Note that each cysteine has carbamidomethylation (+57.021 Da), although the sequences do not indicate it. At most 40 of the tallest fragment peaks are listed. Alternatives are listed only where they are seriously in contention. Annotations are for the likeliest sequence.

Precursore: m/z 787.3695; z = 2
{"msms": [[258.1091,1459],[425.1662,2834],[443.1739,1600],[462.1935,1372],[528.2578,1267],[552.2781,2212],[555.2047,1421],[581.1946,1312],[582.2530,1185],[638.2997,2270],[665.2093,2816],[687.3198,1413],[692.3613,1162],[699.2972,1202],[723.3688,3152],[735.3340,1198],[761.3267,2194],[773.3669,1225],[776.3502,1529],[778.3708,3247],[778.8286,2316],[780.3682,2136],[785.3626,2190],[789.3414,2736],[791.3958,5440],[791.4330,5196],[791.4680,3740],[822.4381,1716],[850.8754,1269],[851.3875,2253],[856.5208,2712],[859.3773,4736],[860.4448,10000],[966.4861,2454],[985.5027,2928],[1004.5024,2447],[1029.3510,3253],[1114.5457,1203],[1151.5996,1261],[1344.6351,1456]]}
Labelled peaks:
723.3688	y6
822.4381	y7 +V
985.5027	y8 +Y
1114.5457	y9 +E
1344.6351	y11 +ET
1151.5996	y10-CH4SO
443.1739	b4-NH3
778.3708	precursor-H2O^2+
Peptide matches:
1. QTETEYVSQM[+15.9949]LTK	strong
PTMs: oxidation on M10; Formula: C66H108N16O26S; Theoretical neutral mass: 1572.7341 Da; Mass error: -6.2 ppm; Share of listed intensity explained: 17%; Neutral mass: 1572.724 Da; Order not fixed by the main ion series: Q1-T2, E3-T4, S8-K13

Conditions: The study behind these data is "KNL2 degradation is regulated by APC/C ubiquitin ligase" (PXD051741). The sample material stems from Arabidopsis thaliana. The sample: extract: IgG bead affinity purification, in-gel tryptic digest. For digestion, trypsin was used. The instrument used was maXis.